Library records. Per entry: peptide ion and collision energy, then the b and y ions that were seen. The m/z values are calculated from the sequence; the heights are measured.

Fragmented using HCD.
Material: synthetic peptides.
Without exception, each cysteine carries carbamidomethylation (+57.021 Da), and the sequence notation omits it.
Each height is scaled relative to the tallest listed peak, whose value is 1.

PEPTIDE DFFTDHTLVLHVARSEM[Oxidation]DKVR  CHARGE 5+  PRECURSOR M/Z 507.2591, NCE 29
175.119   0.090 y1
263.103   0.480 b2
402.282   0.230 y3
448.566   0.650 y11+++
486.261   0.170 y12+++
519.284   0.100 y13+++
554.282   0.420 y9++
556.979   0.240 y14+++
590.661   0.380 y15+++
603.817   1.000 y10++
636.348   0.320 y16+++
664.345   0.080 y5
672.346   0.690 y11++
674.690   0.430 y17+++
708.372   0.420 y18+++
728.888   0.160 y12++
778.422   0.210 y13++
834.964   0.170 y14++
885.488   0.180 y15++

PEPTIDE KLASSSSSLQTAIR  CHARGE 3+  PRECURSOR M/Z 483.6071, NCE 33
175.119   0.360 y1
230.648   0.030 y4++
242.186   0.030 b2
288.203   0.160 y2
294.677   0.030 y5++
313.223   0.040 b3
351.219   0.020 y6++
359.240   0.330 y3
400.255   0.040 b4
460.288   1.000 y4
487.287   0.080 b5
574.320   0.090 b6
588.346   0.880 y5
661.352   0.100 b7
701.430   0.110 y6
748.384   0.320 b8
788.462   0.050 y7
861.468   0.060 b9
875.495   0.010 y8
989.526   0.010 b10

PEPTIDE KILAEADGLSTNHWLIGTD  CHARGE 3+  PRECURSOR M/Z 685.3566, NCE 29
134.045   0.340 y1
235.092   0.400 y2
242.186   0.090 b2
292.114   0.270 y3
355.270   0.080 b3
405.198   0.130 y4
426.307   0.060 b4
499.779   0.020 b10++
518.282   0.010 y5
550.303   0.010 b11++
555.350   0.070 b5
607.325   0.010 b12++
626.387   0.050 b6
675.854   0.450 b13++
704.361   0.050 y6
741.414   0.090 b7
768.894   0.680 b14++
798.436   0.150 b8
825.436   1.000 b15++
881.978   0.420 b16++
910.489   0.180 b17++
911.520   0.120 b9
961.013   0.030 b18++
998.552   0.020 b10
1213.642   0.040 b12
1350.701   0.020 b13

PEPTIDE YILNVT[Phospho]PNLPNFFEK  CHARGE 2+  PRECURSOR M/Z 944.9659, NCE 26
147.113   0.060 y1
276.155   0.100 y2
277.155   0.540 b2
390.239   0.170 b3
423.224   0.190 y3
504.282   0.230 b4
570.292   0.090 y4
603.350   0.200 b5
750.350   0.120 y12++
781.388   0.830 y6
806.892   0.190 y13++
1105.568   1.000 y9
1108.544   0.110 b9
1286.582   0.210 y10
1385.650   0.140 y11
1499.693   0.090 y12
1612.777   0.110 y13
1613.776   0.080 b13

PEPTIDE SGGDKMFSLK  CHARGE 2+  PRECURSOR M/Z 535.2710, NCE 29
145.061   0.530 b2
147.113   0.440 y1
202.082   0.280 b3
317.109   0.530 b4
347.229   0.010 y3
377.220   0.130 y6++
434.733   0.140 y7++
463.244   0.810 y8++
491.755   1.000 y9++
576.245   0.020 b6
753.433   0.630 y6
868.460   0.320 y7
925.481   0.630 y8
982.503   0.300 y9

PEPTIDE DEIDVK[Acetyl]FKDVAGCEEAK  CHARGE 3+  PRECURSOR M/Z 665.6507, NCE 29
147.113   0.080 y1
218.150   0.110 y2
245.077   0.880 b2
347.193   0.040 y3
358.161   0.080 b3
382.666   0.020 y7++
473.188   0.070 b4
476.235   0.040 y4
553.761   0.040 y10++
566.780   0.010 b9++
572.256   0.040 b5
627.295   0.080 y11++
636.266   0.020 y5
693.287   0.280 y6
712.348   0.370 y12++
761.882   0.350 y13++
764.324   0.390 y7
819.396   1.000 y14++
863.393   0.100 y8
875.938   0.800 y15++
978.420   0.240 y9
1106.515   0.100 y10
1132.552   0.120 b9
1253.583   0.100 y11

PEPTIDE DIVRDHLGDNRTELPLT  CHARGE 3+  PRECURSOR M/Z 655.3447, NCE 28
120.066   0.110 y1
330.202   0.090 y3
368.690   0.030 b6++
425.233   0.020 b7++
511.257   0.020 b9++
599.315   0.020 b5
736.374   0.050 b6
761.374   0.260 b13++
817.916   1.000 b14++
818.924   0.160 y14++
866.442   0.020 b15++
922.984   0.260 b16++
1021.506   0.030 b9
1115.569   0.020 y10

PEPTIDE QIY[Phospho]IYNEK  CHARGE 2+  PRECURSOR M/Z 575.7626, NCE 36
147.113   0.360 y1
242.150   0.050 b2
276.155   0.320 y2
390.198   0.630 y3
485.180   0.040 b3
511.733   0.030 y7++
553.262   1.000 y4
598.264   0.020 b4
666.346   0.300 y5
909.375   0.430 y6
1004.412   0.020 b7
1022.459   0.030 y7